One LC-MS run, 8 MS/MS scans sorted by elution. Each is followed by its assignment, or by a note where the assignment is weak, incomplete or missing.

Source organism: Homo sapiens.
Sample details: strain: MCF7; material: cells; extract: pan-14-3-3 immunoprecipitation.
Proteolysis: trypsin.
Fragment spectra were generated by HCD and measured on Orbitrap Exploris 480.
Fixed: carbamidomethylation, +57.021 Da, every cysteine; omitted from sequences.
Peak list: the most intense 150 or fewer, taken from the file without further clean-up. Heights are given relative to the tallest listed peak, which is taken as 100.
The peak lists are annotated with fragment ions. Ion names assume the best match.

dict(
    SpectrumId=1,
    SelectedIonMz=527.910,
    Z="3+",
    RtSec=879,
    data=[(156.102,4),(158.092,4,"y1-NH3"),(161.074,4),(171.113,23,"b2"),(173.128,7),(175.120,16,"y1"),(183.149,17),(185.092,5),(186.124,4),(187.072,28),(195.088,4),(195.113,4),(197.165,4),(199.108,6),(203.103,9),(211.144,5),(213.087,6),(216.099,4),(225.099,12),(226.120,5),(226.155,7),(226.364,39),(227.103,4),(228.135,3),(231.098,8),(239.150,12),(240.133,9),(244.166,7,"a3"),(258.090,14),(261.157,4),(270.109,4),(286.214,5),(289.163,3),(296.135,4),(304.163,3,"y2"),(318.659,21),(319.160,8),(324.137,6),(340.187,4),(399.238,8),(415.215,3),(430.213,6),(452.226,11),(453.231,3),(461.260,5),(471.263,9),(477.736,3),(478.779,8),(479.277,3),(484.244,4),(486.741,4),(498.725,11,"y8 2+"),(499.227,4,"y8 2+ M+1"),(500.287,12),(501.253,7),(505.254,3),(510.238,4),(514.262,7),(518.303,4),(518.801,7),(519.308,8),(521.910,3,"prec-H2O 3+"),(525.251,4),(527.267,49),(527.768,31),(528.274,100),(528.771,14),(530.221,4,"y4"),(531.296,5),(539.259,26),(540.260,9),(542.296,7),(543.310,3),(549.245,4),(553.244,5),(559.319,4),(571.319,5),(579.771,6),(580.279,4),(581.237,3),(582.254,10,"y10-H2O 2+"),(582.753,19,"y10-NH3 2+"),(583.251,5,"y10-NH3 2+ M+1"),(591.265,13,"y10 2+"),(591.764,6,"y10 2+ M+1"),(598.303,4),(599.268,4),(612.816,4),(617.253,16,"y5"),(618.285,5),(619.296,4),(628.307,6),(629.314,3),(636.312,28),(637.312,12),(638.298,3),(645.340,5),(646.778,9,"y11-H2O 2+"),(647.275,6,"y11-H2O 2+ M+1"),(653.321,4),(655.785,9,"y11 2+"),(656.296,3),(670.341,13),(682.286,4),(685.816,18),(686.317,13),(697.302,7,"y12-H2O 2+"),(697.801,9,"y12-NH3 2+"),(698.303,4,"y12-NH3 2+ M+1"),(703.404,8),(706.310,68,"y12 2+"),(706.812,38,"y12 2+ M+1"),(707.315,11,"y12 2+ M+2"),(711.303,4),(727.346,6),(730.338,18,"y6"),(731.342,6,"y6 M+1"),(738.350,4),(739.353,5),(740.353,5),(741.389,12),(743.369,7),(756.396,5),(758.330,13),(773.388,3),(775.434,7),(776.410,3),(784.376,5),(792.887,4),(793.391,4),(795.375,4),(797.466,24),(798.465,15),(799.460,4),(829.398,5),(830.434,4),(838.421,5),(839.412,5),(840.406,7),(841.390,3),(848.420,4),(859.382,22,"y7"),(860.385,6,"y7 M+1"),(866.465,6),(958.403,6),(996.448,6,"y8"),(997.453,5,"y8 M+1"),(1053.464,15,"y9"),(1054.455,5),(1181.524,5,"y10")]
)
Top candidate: AVTEQGHELSN(-nh3)EER
Chance of being right: 65%
Measured neutral mass: 1580.708 Da

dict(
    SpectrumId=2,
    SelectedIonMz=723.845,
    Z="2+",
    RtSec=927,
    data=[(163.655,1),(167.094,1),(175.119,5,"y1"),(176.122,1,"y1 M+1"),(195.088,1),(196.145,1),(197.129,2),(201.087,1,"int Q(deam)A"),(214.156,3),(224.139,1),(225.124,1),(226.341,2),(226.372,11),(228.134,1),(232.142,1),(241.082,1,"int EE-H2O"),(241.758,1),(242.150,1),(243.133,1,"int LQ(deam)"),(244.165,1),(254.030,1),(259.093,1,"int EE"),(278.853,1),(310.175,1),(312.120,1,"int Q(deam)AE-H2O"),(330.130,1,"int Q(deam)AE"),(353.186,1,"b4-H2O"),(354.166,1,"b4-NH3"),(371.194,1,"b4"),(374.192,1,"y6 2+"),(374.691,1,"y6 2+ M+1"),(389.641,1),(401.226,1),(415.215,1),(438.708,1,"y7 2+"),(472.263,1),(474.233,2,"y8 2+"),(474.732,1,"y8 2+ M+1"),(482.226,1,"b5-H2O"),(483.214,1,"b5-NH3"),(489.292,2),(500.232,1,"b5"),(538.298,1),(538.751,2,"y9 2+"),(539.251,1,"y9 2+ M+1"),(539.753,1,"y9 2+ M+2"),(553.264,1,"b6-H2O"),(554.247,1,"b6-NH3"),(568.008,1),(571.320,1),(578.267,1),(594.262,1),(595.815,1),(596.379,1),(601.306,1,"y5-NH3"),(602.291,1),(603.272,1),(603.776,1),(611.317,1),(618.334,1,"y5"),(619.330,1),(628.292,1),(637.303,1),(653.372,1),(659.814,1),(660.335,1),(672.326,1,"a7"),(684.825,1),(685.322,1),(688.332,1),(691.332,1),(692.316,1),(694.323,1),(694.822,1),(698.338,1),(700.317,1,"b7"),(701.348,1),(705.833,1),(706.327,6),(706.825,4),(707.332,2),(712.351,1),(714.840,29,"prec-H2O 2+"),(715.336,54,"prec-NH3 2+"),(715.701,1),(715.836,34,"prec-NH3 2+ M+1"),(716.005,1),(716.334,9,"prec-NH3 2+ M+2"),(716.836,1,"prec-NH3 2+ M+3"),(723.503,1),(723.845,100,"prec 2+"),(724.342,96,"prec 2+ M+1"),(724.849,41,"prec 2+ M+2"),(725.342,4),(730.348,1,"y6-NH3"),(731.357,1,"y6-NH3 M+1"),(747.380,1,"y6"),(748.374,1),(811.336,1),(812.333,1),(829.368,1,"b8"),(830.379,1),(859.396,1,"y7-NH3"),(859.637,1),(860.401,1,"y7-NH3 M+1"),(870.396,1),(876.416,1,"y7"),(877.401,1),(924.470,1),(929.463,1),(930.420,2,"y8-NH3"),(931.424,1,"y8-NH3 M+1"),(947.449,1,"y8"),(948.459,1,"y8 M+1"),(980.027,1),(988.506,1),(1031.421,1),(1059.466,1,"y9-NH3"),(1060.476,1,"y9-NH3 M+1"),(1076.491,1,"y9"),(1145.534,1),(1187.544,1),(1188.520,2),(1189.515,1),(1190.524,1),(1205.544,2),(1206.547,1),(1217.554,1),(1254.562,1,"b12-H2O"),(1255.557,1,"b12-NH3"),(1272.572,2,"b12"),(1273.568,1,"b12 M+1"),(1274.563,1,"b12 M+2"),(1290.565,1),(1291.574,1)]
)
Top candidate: GLQ(deam)AEAEERESAR
Chance of being right: 55%
Measured neutral mass: 1445.675 Da

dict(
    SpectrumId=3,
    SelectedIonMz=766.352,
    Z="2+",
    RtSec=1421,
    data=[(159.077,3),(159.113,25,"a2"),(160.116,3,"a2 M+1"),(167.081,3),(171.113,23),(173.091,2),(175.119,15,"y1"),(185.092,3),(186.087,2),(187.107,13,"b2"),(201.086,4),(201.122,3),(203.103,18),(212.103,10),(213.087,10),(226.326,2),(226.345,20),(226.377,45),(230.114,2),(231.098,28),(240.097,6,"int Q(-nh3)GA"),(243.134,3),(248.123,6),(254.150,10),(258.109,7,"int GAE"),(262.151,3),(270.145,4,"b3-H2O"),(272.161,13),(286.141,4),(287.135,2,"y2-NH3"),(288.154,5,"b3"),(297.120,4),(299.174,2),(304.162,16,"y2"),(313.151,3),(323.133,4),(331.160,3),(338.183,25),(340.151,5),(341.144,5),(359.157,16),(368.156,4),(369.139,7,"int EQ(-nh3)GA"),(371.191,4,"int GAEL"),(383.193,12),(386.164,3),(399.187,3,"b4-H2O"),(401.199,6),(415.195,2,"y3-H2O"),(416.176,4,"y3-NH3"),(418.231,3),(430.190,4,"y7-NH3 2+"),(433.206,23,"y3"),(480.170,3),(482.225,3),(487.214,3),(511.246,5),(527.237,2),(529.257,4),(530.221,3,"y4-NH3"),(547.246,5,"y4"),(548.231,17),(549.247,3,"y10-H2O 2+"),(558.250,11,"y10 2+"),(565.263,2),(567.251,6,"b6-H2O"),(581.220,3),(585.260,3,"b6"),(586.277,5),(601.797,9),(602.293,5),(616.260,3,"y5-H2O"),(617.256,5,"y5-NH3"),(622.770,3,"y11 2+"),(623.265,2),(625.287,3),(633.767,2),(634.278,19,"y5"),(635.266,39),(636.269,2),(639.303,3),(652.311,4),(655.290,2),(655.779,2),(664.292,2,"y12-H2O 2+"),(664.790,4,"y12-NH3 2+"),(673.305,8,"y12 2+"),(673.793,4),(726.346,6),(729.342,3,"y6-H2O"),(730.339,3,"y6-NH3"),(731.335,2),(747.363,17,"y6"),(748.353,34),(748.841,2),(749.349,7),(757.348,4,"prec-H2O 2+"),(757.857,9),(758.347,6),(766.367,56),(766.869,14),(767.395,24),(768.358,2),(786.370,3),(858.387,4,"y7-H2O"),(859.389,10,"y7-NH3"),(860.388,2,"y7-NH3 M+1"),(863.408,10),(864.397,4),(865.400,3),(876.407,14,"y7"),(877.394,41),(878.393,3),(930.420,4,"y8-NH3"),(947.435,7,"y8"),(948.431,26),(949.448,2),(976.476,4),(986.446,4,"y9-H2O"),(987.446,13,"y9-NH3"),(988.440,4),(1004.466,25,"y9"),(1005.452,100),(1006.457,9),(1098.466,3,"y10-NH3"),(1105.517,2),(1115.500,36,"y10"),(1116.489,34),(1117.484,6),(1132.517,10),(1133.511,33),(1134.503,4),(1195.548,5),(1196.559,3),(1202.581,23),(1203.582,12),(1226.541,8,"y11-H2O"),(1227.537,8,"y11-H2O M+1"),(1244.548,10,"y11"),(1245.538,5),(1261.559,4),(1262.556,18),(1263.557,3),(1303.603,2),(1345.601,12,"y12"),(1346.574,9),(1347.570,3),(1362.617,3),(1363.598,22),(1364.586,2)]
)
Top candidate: SVTEQ(-nh3)GAELSNEER
Chance of being right: 75%
Measured neutral mass: 1530.689 Da

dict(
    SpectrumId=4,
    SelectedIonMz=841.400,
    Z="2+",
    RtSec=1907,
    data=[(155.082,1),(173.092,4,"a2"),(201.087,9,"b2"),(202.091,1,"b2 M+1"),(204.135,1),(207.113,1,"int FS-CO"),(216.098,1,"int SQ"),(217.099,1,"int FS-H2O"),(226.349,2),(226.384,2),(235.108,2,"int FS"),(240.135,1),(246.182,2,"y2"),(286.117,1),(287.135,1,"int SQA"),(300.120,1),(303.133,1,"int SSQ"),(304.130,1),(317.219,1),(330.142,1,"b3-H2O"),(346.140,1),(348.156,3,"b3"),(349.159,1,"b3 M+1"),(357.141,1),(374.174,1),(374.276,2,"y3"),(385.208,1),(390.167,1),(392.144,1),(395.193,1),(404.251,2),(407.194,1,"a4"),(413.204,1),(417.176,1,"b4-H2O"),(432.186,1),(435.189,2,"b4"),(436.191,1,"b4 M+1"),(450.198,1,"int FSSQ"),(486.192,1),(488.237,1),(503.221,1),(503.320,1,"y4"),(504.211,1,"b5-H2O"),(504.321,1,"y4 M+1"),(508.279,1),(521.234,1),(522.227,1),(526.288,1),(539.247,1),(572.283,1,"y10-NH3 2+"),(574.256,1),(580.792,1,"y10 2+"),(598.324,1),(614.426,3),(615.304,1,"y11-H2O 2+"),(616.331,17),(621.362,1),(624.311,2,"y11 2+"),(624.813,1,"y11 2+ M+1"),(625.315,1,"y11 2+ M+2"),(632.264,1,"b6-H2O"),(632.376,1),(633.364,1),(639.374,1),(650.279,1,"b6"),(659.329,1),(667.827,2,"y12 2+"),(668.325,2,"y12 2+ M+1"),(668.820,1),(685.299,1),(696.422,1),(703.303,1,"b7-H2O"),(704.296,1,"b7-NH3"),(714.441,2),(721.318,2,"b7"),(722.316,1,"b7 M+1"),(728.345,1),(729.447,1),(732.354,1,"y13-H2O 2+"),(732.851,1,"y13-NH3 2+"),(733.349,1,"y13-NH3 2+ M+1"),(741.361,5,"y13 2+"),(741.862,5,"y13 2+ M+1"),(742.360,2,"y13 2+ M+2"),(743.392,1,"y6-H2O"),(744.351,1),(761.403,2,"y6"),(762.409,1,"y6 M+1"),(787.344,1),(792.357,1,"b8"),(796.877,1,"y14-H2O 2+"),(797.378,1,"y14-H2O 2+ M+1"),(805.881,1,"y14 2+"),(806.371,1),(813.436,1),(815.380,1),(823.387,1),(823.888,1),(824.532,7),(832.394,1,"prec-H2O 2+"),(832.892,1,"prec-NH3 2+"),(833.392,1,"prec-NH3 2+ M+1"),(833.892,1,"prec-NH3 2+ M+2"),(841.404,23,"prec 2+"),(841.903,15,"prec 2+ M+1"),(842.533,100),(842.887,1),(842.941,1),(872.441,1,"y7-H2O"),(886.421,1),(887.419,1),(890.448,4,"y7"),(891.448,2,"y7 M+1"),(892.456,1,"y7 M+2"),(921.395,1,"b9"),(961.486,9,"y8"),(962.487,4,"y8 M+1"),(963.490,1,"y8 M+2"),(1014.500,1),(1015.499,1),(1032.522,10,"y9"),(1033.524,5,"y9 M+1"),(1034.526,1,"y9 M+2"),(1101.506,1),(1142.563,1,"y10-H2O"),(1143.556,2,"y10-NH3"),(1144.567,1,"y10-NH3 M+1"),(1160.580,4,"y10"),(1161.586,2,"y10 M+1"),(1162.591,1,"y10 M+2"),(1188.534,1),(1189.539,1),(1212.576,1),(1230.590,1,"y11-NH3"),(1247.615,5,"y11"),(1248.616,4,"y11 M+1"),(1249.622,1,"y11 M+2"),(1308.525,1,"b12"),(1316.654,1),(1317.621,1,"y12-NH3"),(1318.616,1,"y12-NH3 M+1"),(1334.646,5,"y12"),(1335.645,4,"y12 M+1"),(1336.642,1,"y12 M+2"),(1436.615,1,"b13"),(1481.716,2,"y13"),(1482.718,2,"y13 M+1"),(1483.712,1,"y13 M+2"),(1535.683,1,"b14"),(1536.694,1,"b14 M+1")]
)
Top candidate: AEFSSQAAEEEEKVK
Chance of being right: 99%
Bond coverage: 13 of 14
Organism: Homo sapiens
Measured neutral mass: 1680.785 Da

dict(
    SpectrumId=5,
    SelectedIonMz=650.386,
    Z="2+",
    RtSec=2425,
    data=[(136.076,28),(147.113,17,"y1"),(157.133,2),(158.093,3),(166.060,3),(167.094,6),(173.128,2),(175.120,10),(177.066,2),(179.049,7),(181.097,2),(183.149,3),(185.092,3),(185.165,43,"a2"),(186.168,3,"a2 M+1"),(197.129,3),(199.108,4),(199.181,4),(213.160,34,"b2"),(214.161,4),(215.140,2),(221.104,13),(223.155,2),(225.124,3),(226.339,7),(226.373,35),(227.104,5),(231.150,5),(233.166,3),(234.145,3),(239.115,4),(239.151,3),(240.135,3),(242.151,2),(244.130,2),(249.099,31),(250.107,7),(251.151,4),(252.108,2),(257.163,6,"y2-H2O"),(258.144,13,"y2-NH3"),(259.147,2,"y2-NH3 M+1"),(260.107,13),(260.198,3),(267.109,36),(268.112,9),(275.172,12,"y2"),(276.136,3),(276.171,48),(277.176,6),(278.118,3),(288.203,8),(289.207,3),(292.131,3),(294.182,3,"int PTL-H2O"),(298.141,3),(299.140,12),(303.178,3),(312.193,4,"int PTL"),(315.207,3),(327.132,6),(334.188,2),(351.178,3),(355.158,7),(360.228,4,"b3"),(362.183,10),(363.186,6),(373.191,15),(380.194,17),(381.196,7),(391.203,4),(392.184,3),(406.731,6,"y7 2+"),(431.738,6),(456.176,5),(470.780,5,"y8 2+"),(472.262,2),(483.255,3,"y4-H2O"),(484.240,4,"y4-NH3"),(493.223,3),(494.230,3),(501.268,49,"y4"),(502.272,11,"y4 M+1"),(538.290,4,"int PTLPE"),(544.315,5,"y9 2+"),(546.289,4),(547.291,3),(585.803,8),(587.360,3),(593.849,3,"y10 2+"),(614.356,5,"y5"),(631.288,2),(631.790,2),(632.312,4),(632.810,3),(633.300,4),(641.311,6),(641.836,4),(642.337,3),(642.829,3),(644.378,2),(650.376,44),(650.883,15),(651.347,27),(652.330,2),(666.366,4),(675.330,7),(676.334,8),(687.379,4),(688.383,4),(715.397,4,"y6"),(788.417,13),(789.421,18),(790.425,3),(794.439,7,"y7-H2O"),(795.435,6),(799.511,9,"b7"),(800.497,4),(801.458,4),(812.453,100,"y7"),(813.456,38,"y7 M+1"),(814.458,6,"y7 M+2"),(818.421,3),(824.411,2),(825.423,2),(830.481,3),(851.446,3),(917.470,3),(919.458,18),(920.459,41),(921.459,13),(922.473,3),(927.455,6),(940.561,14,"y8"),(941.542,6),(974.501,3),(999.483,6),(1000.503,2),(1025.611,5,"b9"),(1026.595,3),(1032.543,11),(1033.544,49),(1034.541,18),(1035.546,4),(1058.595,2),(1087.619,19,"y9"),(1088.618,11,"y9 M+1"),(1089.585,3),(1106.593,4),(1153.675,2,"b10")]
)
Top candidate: LVFKPTLPEQK
Chance of being right: 99%
Bond coverage: 9 of 10
Organism: Homo sapiens
Measured neutral mass: 1298.757 Da

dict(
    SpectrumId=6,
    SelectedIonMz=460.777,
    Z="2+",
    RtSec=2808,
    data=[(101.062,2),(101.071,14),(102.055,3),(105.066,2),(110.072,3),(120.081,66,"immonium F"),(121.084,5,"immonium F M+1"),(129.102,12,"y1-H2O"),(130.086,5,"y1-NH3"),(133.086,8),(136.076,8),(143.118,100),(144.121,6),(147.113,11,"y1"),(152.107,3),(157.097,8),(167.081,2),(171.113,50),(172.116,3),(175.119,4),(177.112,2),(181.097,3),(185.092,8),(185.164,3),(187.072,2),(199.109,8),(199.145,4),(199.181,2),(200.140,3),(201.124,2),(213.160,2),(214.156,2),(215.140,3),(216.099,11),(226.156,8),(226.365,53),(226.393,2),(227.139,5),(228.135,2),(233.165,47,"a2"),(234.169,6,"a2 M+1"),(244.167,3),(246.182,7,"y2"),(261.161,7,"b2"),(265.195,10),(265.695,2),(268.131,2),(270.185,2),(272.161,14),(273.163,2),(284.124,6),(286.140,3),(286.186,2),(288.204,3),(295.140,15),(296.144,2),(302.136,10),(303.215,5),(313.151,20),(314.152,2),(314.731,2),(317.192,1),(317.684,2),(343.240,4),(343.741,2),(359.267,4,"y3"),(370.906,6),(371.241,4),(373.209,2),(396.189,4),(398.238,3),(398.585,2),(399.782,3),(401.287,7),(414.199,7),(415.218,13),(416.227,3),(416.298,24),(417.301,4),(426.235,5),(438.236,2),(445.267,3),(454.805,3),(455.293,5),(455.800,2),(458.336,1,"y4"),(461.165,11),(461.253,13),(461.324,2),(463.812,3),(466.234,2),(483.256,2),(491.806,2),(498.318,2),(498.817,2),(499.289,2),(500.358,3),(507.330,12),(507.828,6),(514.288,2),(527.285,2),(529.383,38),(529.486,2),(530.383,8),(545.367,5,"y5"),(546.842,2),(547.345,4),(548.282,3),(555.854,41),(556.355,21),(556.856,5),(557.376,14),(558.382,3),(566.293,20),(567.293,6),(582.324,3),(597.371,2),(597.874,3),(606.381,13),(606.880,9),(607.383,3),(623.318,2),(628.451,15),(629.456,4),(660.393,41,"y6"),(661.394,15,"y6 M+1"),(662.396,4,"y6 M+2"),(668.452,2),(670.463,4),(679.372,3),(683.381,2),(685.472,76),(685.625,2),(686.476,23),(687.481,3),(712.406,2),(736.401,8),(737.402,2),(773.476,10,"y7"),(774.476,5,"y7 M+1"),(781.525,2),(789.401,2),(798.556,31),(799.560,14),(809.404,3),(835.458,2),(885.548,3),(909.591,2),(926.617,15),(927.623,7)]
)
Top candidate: FIDSVLVK
Chance of being right: 80%
Measured neutral mass: 919.539 Da

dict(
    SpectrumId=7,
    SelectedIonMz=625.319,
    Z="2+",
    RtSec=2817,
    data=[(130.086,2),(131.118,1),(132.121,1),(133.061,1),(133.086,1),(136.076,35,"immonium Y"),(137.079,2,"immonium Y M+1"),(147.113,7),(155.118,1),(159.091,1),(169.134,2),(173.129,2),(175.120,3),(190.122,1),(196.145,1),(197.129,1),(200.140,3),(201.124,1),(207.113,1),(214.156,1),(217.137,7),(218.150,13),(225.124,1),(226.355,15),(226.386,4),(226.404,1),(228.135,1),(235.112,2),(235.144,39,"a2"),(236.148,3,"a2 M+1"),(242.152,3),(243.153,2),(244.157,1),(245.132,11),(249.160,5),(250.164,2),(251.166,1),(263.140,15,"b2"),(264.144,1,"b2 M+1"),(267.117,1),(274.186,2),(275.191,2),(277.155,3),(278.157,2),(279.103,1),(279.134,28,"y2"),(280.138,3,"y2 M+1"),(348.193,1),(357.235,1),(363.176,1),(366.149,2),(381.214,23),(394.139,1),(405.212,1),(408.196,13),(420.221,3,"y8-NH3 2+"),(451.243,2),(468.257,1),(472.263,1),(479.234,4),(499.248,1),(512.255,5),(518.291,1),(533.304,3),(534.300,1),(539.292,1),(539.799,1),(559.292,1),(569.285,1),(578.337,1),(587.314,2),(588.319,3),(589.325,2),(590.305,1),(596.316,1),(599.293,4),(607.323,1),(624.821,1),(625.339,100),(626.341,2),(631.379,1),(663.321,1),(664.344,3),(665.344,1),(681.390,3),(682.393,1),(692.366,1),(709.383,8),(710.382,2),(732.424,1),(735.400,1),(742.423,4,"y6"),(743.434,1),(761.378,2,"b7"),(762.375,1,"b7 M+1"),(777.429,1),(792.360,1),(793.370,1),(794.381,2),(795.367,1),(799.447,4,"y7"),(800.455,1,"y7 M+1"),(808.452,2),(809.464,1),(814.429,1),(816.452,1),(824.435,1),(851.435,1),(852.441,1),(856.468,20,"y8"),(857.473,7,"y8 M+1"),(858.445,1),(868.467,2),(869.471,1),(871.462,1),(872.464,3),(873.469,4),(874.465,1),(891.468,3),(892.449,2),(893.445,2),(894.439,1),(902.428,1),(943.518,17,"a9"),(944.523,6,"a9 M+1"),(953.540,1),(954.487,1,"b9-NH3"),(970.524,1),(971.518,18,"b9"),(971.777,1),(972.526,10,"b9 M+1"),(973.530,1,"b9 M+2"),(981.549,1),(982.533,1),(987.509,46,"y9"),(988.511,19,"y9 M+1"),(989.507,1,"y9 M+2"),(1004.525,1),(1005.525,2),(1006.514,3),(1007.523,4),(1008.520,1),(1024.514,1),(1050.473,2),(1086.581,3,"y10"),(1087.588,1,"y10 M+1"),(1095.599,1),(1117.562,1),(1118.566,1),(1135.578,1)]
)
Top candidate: YVMGGPRPIPY
Chance of being right: 90%
Bond coverage: 7 of 10
Organism: Homo sapiens
Measured neutral mass: 1248.623 Da

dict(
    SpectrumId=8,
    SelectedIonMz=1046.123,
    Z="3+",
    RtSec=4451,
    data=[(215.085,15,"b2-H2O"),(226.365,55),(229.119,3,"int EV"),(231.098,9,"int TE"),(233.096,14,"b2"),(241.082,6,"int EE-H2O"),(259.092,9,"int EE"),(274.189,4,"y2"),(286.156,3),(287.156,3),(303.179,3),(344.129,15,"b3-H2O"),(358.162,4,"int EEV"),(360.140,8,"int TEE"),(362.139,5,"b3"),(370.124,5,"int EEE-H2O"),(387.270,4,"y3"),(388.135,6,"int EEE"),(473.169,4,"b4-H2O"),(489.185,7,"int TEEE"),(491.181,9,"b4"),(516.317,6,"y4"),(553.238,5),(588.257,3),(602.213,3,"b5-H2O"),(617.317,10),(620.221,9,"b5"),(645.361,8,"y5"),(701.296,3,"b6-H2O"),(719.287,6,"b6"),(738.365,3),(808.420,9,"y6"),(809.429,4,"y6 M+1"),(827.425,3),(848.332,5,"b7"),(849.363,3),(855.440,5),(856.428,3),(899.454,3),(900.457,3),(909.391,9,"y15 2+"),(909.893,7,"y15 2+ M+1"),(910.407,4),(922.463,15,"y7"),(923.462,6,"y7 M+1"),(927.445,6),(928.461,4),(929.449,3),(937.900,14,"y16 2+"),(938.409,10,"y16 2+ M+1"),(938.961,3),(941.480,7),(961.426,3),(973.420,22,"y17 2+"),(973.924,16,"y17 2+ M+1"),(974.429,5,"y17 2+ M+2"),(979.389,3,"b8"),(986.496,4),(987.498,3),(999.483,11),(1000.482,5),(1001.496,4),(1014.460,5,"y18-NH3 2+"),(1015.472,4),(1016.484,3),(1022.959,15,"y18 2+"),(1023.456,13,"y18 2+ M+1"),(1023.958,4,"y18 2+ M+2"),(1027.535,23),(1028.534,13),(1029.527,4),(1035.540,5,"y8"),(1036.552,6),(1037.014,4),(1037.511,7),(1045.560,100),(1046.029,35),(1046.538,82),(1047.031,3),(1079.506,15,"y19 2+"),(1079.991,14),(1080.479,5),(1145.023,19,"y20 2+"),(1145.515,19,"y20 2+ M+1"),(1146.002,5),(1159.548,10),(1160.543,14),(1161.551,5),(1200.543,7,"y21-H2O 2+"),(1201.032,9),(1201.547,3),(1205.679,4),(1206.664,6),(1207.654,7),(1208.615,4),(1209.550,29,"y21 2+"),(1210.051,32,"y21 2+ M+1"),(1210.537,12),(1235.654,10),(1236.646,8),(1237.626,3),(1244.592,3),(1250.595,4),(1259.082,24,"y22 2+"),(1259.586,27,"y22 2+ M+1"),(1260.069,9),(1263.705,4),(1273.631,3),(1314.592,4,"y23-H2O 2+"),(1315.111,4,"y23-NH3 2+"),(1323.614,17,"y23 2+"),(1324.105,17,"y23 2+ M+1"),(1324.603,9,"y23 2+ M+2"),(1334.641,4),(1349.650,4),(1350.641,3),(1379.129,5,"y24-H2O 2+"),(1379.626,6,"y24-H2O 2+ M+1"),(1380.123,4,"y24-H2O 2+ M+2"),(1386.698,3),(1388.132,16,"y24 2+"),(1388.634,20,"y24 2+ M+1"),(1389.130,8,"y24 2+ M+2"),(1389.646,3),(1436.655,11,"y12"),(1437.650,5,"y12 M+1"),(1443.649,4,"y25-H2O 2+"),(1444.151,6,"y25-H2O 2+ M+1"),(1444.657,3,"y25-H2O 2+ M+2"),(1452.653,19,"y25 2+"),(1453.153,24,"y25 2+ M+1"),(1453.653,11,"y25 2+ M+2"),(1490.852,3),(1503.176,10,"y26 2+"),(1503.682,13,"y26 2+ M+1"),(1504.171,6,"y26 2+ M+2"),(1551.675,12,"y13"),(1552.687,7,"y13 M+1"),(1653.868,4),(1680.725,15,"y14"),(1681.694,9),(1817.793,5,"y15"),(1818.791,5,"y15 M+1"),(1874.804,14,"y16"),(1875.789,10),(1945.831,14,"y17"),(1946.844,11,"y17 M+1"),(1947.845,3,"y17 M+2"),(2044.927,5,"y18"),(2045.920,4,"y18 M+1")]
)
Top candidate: MTEEEVEMLVAGHEDSN(-nh3)GCINYEELVR
Chance of being right: 70%
Measured neutral mass: 3135.347 Da